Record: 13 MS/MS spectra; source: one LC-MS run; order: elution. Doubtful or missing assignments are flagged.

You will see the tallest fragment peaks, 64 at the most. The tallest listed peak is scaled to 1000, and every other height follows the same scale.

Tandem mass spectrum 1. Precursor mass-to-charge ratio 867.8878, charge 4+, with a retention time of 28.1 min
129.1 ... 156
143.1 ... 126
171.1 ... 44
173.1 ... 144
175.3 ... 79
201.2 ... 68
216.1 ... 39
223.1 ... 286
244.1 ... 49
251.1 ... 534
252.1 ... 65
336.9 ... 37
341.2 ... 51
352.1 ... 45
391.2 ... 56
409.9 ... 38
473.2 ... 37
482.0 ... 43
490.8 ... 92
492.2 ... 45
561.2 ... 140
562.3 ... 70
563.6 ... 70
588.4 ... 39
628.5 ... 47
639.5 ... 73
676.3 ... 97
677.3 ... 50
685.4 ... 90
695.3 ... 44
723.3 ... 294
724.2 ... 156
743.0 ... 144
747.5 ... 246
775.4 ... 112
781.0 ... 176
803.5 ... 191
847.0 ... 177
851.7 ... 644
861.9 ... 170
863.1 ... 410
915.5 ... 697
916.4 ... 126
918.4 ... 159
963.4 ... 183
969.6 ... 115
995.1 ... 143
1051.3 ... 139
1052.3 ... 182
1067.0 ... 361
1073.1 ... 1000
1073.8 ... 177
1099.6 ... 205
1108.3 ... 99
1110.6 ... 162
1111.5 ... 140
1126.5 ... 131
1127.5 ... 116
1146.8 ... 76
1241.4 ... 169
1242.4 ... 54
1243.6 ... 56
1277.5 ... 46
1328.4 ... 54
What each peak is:
| m/z | ion |
|---|---|
| 223.1 | a2 |
| 251.1 | b2 |
| 352.1 | b3 |
| 391.2 | y3 |
| 490.8 | b8(2+) |
| 561.2 | y5 |
| 562.3 | y5 13C |
| 639.5 | b11(2+) |
| 676.3 | y6 |
| 677.3 | y6 13C |
| 685.4 | y12(2+) |
| 695.3 | a6 |
| 723.3 | b6 |
| 724.2 | b6 13C |
| 743.0 | y13(2+) or b19(3+) |
| 781.0 | b20(3+) |
| 803.5 | b14(2+) |
| 863.1 | prec-18(4+) |
| 915.5 | y24(3+) |
| 963.4 | y9 |
| 969.6 | b25(3+) |
| 1067.0 | y28-18(3+) |
| 1073.1 | y28(3+) |
| 1110.6 | y29(3+) |
| 1126.5 | y10 |
| 1127.5 | y10 13C |
| 1241.4 | y11 |
| 1242.4 | y11 13C |
| 1243.6 | b21-18(2+) |
| 1277.5 | b11 |
Proposed sequence: HLTQQDTRPAEQSLDM[Oxidation]DDKDYSEADGLSER with an M+2 precursor (prob. 98%)

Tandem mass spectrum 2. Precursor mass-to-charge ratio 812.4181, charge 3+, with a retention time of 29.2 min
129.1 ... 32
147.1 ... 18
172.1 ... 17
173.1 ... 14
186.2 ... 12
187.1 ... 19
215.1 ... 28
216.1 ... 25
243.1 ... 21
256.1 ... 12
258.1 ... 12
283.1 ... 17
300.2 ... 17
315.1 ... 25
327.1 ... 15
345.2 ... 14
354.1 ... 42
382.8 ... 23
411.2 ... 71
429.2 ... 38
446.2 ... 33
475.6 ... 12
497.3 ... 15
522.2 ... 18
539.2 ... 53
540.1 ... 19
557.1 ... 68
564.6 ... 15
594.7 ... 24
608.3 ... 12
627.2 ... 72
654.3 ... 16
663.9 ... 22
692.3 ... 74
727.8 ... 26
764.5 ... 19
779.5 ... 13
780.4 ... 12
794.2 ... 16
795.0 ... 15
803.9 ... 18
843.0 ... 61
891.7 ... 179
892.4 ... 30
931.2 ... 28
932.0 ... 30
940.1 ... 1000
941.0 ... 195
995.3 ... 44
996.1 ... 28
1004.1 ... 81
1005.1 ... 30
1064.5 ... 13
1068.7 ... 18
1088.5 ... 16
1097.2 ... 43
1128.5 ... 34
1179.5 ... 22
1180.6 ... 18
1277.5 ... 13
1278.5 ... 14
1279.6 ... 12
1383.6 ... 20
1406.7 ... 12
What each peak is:
| m/z | ion |
|---|---|
| 243.1 | b4 |
| 382.8 | y8(2+) |
| 411.2 | b6-18 |
| 429.2 | b6 |
| 539.2 | b7-18 |
| 540.1 | b7-18 13C |
| 557.1 | b7 |
| 594.7 | y18(3+) |
| 627.2 | y19(3+) |
| 843.0 | y17(2+) |
| 891.7 | y18(2+) |
| 931.2 | y19-18(2+) |
| 940.1 | y19(2+) |
| 1004.1 | y20(2+) |
| 1097.2 | y22(2+) |
Proposed sequence: GGGAGEQPPPPSAR[Methyl]STPLPGPPGSPR (prob. 35%)

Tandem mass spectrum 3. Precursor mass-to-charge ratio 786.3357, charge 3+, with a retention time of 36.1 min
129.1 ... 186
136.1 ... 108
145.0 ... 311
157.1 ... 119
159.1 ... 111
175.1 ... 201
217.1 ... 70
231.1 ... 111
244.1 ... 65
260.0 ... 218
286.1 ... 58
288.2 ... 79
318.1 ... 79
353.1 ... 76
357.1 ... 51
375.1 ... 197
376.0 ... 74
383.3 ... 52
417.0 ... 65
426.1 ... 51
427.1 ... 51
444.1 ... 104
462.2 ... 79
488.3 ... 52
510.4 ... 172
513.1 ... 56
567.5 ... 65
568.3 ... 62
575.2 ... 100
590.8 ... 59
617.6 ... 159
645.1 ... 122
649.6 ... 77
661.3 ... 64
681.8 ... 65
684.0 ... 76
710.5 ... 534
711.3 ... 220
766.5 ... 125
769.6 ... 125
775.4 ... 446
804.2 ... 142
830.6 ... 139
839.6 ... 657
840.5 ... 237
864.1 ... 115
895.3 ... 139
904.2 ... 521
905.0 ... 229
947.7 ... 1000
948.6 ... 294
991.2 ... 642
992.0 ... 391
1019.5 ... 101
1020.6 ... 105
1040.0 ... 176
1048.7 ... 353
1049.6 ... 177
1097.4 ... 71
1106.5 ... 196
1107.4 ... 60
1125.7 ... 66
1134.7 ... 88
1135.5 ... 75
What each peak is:
| m/z | ion |
|---|---|
| 145.0 | b2 |
| 157.1 | y1-18 |
| 175.1 | y1 |
| 260.0 | b3 |
| 288.2 | y4(2+) |
| 357.1 | b4-18 |
| 375.1 | b4 |
| 444.1 | b5-18 |
| 462.2 | b5 |
| 488.3 | b10-18(2+) |
| 510.4 | y8(2+) |
| 575.2 | y4 |
| 617.6 | y10(2+) |
| 681.8 | y11(2+) |
| 710.5 | y12(2+) |
| 775.4 | y13(2+) |
| 830.6 | y14-18(2+) |
| 839.6 | y14(2+) |
| 904.2 | y15(2+) |
| 947.7 | y16(2+) |
| 991.2 | y17(2+) |
| 1019.5 | y8 |
| 1048.7 | y18(2+) |
| 1134.7 | y20(2+) or y9 |
Proposed sequence: SGDDSSEEEGEVDSEVEFPRR with an M+2 precursor (prob. 99%)

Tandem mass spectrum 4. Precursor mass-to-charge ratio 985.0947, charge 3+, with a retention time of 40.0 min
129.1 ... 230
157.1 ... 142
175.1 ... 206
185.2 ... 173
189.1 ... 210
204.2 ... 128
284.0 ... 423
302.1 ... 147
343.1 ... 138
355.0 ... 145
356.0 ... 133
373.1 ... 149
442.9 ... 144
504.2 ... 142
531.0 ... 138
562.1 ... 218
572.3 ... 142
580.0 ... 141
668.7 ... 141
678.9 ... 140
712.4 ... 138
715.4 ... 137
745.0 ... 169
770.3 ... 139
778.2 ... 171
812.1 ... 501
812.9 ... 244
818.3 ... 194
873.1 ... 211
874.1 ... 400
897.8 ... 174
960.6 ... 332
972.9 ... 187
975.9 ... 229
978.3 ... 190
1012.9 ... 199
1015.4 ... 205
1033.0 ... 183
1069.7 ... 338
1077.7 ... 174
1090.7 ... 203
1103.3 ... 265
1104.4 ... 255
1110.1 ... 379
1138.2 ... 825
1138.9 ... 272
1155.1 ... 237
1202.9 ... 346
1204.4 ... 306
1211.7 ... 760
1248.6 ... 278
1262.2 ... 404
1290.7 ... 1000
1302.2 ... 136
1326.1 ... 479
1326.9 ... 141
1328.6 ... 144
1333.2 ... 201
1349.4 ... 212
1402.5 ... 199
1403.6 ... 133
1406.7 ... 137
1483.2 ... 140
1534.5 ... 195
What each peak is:
| m/z | ion |
|---|---|
| 157.1 | y1-18 |
| 175.1 | y1 |
| 189.1 | b2 |
| 302.1 | b3 |
| 373.1 | b4 |
| 770.3 | y12(2+) |
| 812.1 | y6 |
| 874.1 | y14(2+) |
| 960.6 | y16(2+) |
| 1090.7 | b12 |
| 1138.2 | y20(2+) |
| 1211.7 | y21(2+) |
| 1262.2 | y22(2+) |
| 1290.7 | y23(2+) |
| 1326.1 | y24(2+) |
| 1402.5 | y11 |
| 1403.6 | y11 13C |
Proposed sequence: STLAGTFGGLQGDHAHEMENSEDTYER with an M+1 precursor (prob. 99%)

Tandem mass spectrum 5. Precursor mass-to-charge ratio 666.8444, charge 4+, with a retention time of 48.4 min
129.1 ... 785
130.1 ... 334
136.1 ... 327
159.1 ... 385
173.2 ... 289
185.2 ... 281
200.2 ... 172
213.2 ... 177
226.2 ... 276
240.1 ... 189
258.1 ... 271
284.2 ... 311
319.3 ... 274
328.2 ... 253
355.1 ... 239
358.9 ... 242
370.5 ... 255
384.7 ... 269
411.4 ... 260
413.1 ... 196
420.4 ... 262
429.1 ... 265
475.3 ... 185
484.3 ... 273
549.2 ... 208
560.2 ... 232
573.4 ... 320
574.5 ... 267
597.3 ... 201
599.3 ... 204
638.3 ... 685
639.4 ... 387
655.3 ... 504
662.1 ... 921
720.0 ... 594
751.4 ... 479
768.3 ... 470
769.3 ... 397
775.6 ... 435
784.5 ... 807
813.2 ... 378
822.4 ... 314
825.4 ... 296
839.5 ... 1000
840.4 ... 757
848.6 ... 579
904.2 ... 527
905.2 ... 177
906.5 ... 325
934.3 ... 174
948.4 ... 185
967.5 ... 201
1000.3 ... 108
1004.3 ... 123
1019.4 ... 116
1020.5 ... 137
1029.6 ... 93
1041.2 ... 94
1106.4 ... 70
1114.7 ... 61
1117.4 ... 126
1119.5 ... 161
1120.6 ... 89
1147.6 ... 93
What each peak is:
| m/z | ion |
|---|---|
| 129.1 | y1-18 |
| 136.1 | immonium Y |
| 159.1 | immonium W |
| 240.1 | b2-17 |
| 284.2 | y2 |
| 328.2 | b5(2+) |
| 384.7 | b6(2+) |
| 413.1 | y3 or b3 |
| 420.4 | b7(2+) |
| 484.3 | b8(2+) |
| 599.3 | y4 |
| 638.3 | y10(2+) |
| 655.3 | b5 |
| 662.1 | prec-18(4+) |
| 720.0 | y11(2+) |
| 768.3 | b6 |
| 784.5 | y12(2+) |
| 822.4 | b13(2+) |
| 839.5 | b7 |
| 848.6 | y13(2+) |
| 906.5 | y7 |
| 948.4 | y15(2+) |
| 967.5 | b8 |
| 1019.4 | y8 |
| 1147.6 | y9 |
Proposed sequence: QQRLELAQQEYQQLHAVWEHK with an M+2 precursor (prob. 99%)

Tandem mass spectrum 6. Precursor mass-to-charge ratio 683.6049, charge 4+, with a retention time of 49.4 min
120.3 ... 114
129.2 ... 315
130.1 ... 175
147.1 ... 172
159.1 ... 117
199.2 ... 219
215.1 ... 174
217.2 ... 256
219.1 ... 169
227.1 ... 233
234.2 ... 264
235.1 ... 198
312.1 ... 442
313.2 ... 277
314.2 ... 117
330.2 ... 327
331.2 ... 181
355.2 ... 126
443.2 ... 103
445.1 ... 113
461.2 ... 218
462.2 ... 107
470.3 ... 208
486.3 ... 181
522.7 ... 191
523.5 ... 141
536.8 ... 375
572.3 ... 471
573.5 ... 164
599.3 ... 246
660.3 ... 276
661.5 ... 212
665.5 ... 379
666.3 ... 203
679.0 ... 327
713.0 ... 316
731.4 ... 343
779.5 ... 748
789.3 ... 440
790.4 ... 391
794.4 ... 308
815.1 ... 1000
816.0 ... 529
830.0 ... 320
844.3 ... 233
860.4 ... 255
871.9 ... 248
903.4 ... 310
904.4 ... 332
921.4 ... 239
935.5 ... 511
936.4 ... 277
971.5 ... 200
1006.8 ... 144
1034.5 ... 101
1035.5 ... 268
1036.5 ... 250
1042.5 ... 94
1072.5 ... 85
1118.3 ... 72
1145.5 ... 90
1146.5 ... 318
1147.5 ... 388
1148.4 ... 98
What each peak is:
| m/z | ion |
|---|---|
| 129.2 | y1-18 |
| 147.1 | y1 |
| 217.2 | y2-17 |
| 234.2 | y2 |
| 443.2 | y4-18 |
| 461.2 | y4 |
| 536.8 | b8(2+) |
| 572.3 | b9(2+) or y5-18 |
| 665.5 | b11(2+) |
| 779.5 | b13(2+) |
| 789.3 | y7 |
| 794.4 | y15(2+) |
| 815.1 | b14(2+) |
| 860.4 | y8 |
| 871.9 | b15(2+) |
| 935.5 | b7 or b16(2+) |
| 971.5 | y9-17 or b17(2+) |
| 1006.8 | b18(2+) |
| 1072.5 | b8 |
Proposed sequence: YERELMLHAADVEALQAAKEQVSK with an M+2 precursor (prob. 80%); alternatively YERELMLHAADVEALQ[Deamidated]AAKEQVSK with an M+1 precursor (prob. 20%)

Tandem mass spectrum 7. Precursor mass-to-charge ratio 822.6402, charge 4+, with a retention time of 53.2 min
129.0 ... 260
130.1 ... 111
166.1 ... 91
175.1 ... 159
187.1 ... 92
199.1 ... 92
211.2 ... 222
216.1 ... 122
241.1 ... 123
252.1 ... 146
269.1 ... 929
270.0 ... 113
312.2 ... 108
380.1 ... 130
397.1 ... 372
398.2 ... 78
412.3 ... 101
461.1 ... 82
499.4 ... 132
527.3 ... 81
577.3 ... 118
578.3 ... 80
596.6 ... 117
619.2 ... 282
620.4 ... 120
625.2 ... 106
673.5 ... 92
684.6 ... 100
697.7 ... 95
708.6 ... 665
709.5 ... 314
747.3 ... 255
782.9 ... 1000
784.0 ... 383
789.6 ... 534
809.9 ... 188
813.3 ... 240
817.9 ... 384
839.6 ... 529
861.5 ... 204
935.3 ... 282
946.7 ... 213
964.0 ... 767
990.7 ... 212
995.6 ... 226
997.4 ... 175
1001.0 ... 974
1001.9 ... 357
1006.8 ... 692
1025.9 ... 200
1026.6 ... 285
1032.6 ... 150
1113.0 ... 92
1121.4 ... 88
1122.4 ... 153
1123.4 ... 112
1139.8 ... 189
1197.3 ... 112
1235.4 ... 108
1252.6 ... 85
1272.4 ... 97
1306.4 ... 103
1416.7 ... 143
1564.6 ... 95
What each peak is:
| m/z | ion |
|---|---|
| 175.1 | y1 |
| 199.1 | b3(2+) |
| 241.1 | a2 |
| 269.1 | b2 |
| 380.1 | b3-17 |
| 397.1 | b3 |
| 398.2 | b3 13C |
| 499.4 | y8(2+) |
| 577.3 | y10(2+) |
| 619.2 | y5 |
| 620.4 | y5 13C |
| 684.6 | y19(3+) |
| 747.3 | y6 |
| 782.9 | y14(2+) |
| 817.9 | prec-18(4+) |
| 839.6 | y15(2+) |
| 861.5 | b16(2+) |
| 964.0 | y27(3+) |
| 990.7 | y18(2+) |
| 997.4 | y8 |
| 1006.8 | y28(3+) |
| 1025.9 | y19(2+) |
| 1122.4 | b10 |
| 1123.4 | b10 13C |
| 1139.8 | y22(2+) |
| 1197.3 | y23(2+) |
| 1235.4 | b11 |
| 1306.4 | b12 |
| 1564.6 | y14 |
Proposed sequence: MHQSFDFDGGIASSKLPGQEGVHIQPMSER with an M+2 precursor (prob. 98%)

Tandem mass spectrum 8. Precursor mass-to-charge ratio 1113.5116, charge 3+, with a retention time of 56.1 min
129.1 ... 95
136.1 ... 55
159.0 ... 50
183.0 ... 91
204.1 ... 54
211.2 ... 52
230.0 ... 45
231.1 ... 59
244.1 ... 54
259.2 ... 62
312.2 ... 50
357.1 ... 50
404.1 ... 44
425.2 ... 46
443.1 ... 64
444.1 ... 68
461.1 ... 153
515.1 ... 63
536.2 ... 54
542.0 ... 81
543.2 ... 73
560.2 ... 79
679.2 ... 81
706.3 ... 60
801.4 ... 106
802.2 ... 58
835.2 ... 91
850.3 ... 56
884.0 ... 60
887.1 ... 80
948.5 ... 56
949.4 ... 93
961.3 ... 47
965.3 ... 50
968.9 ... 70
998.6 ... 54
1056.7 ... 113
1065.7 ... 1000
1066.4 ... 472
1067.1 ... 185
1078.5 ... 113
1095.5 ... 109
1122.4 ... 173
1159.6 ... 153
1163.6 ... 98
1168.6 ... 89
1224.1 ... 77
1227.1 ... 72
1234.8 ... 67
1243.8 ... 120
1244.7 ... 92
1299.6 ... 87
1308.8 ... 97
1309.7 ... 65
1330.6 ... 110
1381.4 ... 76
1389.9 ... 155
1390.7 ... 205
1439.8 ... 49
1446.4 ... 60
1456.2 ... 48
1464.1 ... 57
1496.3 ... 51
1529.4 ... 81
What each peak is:
| m/z | ion |
|---|---|
| 129.1 | y1-18 |
| 136.1 | immonium Y |
| 259.2 | b3 |
| 404.1 | y4 |
| 461.1 | b5 or y5 |
| 560.2 | b6 |
| 679.2 | y7 |
| 706.3 | b7-17 |
| 835.2 | b8-17 |
| 948.5 | b9-18 |
| 949.4 | b9-17 |
| 1056.7 | y20-18(2+) |
| 1065.7 | y20(2+) |
| 1095.5 | b10 |
| 1122.4 | y21(2+) |
| 1243.8 | y23(2+) |
| 1299.6 | y12 |
| 1389.9 | y25(2+) |
Proposed sequence: SGNSDVYENEIPGGQYTNLHFQAHSMGLGSK with an M+1 precursor (prob. 80%)

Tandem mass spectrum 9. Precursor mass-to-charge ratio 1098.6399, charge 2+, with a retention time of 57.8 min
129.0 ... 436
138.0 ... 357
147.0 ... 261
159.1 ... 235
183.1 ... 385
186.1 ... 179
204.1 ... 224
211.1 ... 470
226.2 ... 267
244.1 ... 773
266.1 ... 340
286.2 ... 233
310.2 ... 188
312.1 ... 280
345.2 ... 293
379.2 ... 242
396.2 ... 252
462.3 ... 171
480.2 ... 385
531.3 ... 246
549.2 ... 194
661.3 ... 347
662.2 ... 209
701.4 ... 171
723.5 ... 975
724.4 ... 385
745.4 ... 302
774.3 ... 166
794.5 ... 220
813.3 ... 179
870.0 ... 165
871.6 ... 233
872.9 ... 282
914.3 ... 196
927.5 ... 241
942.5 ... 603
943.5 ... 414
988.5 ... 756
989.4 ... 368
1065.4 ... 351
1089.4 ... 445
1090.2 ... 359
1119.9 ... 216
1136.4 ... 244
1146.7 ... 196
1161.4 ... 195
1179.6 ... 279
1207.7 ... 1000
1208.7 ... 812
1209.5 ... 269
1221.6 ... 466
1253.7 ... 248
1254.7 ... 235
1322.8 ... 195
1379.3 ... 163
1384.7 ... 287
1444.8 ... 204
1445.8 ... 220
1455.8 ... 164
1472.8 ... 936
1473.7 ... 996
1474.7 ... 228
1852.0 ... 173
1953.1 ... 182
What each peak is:
| m/z | ion |
|---|---|
| 129.0 | a1 |
| 147.0 | y1 |
| 211.1 | b2-17 |
| 226.2 | y2-18 |
| 244.1 | y2 |
| 345.2 | y3 |
| 379.2 | b4-17 |
| 396.2 | b4 |
| 661.3 | b7 |
| 701.4 | b15(2+) |
| 723.5 | y7 |
| 724.4 | y7 13C |
| 794.5 | y8 |
| 871.6 | b9 |
| 942.5 | b10 |
| 943.5 | b10 13C |
| 988.5 | y10 |
| 989.4 | y10 13C |
| 1089.4 | prec-18(2+) |
| 1207.7 | b13 |
| 1208.7 | b13 13C |
| 1253.7 | y13 |
| 1254.7 | y13 13C |
| 1384.7 | b15-17 |
| 1444.8 | a16 |
| 1455.8 | b16-17 |
| 1472.8 | b16 |
| 1473.7 | b16 13C |
Proposed sequence: RAPAPPAPLAPPAPPAPPALTPK with an M+1 precursor (prob. 99%)

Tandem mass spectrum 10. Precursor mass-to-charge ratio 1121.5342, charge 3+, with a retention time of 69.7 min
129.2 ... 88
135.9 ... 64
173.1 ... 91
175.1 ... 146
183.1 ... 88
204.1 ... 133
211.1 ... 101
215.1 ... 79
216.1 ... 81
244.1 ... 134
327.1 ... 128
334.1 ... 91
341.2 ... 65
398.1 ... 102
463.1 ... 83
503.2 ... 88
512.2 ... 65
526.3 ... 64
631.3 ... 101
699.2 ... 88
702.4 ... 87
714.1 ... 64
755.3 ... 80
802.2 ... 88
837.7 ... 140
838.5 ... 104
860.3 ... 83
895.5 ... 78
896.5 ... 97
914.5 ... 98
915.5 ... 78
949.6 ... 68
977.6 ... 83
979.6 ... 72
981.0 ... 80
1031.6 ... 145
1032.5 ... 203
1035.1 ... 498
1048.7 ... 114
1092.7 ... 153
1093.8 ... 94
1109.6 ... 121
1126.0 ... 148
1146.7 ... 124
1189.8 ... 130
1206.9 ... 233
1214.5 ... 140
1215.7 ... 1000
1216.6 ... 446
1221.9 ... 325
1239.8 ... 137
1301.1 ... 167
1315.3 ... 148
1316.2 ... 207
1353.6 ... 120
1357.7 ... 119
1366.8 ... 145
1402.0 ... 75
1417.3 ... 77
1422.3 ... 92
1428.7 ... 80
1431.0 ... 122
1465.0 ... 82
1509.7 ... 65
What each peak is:
| m/z | ion |
|---|---|
| 175.1 | y1 |
| 216.1 | a2 or y3(2+) |
| 244.1 | b2 |
| 327.1 | b3-18 |
| 398.1 | b4-18 |
| 503.2 | b5 |
| 526.3 | y4-18 |
| 631.3 | y5 or b6 |
| 702.4 | y6 |
| 714.1 | b7-18 |
| 914.5 | b9-18 |
| 977.6 | b19-18(2+) |
| 1031.6 | y9 |
| 1092.7 | b21-18(2+) |
| 1109.6 | y20(2+) |
| 1215.7 | y22(2+) |
| 1221.9 | b23-18(2+) |
| 1357.7 | b13 |
| 1509.7 | y28(2+) |
Proposed sequence: NETASQTSLPDVNNEGDQAVMEETVASLQKR with an M+1 precursor (prob. 85%)

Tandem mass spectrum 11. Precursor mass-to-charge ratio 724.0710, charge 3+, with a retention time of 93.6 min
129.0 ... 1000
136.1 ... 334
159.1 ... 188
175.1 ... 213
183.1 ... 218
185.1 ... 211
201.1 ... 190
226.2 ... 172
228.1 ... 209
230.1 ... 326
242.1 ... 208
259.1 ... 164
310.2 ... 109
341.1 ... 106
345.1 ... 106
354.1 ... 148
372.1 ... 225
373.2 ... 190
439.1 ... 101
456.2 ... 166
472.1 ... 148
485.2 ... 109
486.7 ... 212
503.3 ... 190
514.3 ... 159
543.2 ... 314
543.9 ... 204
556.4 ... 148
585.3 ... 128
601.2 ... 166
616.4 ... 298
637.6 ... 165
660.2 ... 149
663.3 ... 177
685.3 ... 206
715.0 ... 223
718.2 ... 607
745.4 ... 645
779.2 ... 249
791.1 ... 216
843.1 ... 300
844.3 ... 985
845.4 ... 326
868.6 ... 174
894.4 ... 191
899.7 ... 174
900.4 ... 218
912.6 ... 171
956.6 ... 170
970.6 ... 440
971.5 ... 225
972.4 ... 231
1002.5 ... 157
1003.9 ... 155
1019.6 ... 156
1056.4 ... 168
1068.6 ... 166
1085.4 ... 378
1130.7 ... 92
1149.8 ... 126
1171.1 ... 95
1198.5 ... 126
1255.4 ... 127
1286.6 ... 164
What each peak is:
| m/z | ion |
|---|---|
| 175.1 | y1 |
| 259.1 | b2 |
| 354.1 | b3-18 |
| 372.1 | b3 |
| 485.2 | b4 |
| 486.7 | y8(2+) |
| 503.3 | y4 |
| 543.2 | b9(2+) or y9(2+) |
| 601.2 | y10(2+) |
| 616.4 | y5 |
| 715.0 | y12(2+) |
| 718.2 | prec-18(3+) |
| 745.4 | y6 |
| 843.1 | y14(2+) |
| 844.3 | y7 |
| 845.4 | y7 13C |
| 900.4 | y15(2+) |
| 956.6 | y16(2+) |
| 970.6 | b8 |
| 971.5 | b8 13C |
| 972.4 | y8 |
| 1085.4 | b9 or y9 |
| 1198.5 | b10 |
Proposed sequence: EELLKQ[Deamidated]LDDLKVELSQLR (prob. 90%)

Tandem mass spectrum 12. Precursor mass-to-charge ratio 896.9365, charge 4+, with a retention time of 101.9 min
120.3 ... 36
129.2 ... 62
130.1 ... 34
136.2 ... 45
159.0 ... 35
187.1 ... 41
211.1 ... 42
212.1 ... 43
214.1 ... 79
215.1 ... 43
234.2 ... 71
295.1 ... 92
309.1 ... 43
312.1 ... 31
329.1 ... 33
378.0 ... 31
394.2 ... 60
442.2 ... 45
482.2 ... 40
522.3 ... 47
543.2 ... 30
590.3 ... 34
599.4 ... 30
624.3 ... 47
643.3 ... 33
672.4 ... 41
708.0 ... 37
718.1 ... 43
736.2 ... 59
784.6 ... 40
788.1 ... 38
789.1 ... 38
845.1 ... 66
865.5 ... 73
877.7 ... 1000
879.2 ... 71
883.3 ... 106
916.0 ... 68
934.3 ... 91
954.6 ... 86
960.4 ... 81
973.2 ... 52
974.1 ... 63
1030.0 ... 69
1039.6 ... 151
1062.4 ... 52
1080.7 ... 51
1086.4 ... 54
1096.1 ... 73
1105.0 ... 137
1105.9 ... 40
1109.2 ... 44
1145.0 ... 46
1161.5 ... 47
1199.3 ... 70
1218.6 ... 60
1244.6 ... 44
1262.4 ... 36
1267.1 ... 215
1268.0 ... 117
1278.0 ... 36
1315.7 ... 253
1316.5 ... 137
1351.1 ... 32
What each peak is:
| m/z | ion |
|---|---|
| 129.2 | y1-18 |
| 159.0 | immonium W |
| 234.2 | y2 |
| 295.1 | b2 |
| 394.2 | b3 |
| 522.3 | b4 |
| 877.7 | y23(3+) |
| 883.3 | b7 |
| 934.3 | y8 |
| 954.6 | b8 |
| 1062.4 | y9 |
| 1105.0 | y19(2+) |
| 1218.6 | y21(2+) |
| 1267.1 | y22(2+) |
| 1315.7 | y23(2+) |
| 1351.1 | y24(2+) |
Proposed sequence: FM[Oxidation]VQTIFAPPNISDMEAVWKEAKPDELMDSK with an M+1 precursor (prob. 99%)

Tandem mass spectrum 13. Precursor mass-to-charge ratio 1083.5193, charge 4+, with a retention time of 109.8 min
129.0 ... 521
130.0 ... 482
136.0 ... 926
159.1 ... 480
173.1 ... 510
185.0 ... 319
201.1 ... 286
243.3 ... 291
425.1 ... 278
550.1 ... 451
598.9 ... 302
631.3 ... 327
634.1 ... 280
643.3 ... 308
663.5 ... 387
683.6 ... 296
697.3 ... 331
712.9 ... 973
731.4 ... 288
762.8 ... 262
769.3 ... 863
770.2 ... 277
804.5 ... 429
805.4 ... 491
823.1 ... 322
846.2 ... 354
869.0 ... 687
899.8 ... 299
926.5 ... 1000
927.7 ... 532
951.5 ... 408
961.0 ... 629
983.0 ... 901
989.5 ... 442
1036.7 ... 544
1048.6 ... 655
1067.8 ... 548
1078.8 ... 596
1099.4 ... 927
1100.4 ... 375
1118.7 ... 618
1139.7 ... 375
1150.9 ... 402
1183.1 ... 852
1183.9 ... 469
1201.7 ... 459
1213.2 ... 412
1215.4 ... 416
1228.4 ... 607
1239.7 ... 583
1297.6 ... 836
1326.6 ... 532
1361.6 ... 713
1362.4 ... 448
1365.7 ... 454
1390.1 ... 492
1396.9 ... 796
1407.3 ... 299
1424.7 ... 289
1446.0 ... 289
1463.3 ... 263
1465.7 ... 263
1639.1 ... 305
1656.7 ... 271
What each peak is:
| m/z | ion |
|---|---|
| 129.0 | y1-18 |
| 201.1 | y2-17 |
| 598.9 | b10(2+) |
| 663.5 | b11(2+) |
| 712.9 | b12(2+) |
| 769.3 | b13(2+) |
| 805.4 | y7 |
| 823.1 | y14(2+) |
| 869.0 | b15(2+) |
| 926.5 | b16(2+) |
| 983.0 | b17(2+) |
| 1078.8 | prec-18(4+) |
| 1099.4 | b9 |
| 1100.4 | b9 13C |
| 1118.7 | y20(2+) |
| 1183.1 | y21(2+) |
| 1239.7 | y22(2+) |
| 1361.6 | y24(2+) |
| 1396.9 | y25(2+) |
| 1424.7 | b12 |
Proposed sequence: SFNNHRPMDPEVIAQDIEATM[Oxidation]NSALNELQELERQSSAK with an M+2 precursor (prob. 85%)

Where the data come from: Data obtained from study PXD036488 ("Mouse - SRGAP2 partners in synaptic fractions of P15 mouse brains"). Sample species: Mus musculus. The study identifies proteins that form complexes with SRGAP2 in developing synapses. The sample: strain: Swiss; material: brain synaptic membrane fraction; time: postnatal day 15; extract: co-immunoprecipitation, on-bead tryptic digest. Digestion of the proteins employed trypsin. Which instrument and fragmentation? Orbitrap Fusion and HCD. Fragment m/z values are accurate only to about 0.5.